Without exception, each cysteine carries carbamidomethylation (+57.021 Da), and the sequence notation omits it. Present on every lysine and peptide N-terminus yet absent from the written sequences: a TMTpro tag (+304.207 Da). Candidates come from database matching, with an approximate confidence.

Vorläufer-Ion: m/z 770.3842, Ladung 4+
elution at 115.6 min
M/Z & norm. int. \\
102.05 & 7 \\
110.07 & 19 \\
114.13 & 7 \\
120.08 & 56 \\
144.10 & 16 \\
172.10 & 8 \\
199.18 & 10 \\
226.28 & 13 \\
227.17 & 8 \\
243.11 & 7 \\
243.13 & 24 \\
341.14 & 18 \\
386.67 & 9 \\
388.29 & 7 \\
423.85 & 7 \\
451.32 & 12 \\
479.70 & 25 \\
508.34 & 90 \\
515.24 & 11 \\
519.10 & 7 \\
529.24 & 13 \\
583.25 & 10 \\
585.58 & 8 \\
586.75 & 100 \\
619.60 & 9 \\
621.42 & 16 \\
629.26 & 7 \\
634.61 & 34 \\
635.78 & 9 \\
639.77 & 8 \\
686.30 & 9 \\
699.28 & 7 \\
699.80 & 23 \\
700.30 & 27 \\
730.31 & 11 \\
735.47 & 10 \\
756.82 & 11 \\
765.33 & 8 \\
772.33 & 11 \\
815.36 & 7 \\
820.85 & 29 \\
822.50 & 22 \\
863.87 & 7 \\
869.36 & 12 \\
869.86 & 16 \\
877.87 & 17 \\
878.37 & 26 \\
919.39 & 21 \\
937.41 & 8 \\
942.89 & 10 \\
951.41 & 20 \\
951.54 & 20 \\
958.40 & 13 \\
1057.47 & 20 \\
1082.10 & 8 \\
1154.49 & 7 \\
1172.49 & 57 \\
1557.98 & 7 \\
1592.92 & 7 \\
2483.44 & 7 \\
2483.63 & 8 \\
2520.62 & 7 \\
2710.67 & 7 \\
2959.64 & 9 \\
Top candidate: SHY(+79.97)ADVDPENQNFLLESNLGK - 0.99
Modifications: phosphorylation on Y3 | Formula: C120[13C]14H207N30[15N]4O46P | Precursor error: +2.7 ppm | Matched intensity: 74% | Cleavages seen: 15 of 20 | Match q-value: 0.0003 | Source protein: Sodium-coupled neutral amino acid symporter 2 (SLC38A2, Q96QD8) | Position in protein: 39-59 | Taxon: Homo sapiens | Observed mass: 3077.508 Da
Assigned peaks: {"451.32": "y_1", "508.34": "y_2", "621.42": "y_3", "735.47": "y_4", "822.50": "y_5", "951.54": "y_6", "772.33": "b_3", "386.67": "b_3^2", "958.40": "b_5", "479.70": "b_5^2", "1057.47": "b_6", "529.24": "b_6^2", "1172.49": "b_7", "586.75": "b_7^2", "699.80": "b_9^2", "756.82": "b_10^2", "820.85": "b_11^2", "877.87": "b_12^2", "951.41": "b_13^2", "1154.49": "b_7-18", "869.36": "b_12-17^2", "942.89": "b_13-17^2", "199.18": "internal LL-28", "227.17": "internal LL", "243.11": "internal NQ", "243.13": "internal LE", "341.14": "internal PEN", "583.25": "internal PENQN", "730.31": "internal PENQNF", "102.05": "imm E", "110.07": "imm H", "120.08": "imm F", "700.30": "b_9^2 13C", "869.86": "b_12-17^2 13C", "878.37": "b_12^2 13C"}

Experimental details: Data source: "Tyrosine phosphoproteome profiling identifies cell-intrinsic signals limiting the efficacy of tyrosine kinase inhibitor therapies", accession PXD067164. Sampled organism(s): Homo sapiens. Conditions of this sample: material: cultured cancer cells; medium: RPMI-1640 with 10% FBS; extract: phosphotyrosine peptide immunoprecipitation then Fe-NTA enrichment. Proteolysis was carried out with trypsin. Instrument and fragmentation method: Orbitrap Exploris 480, HCD.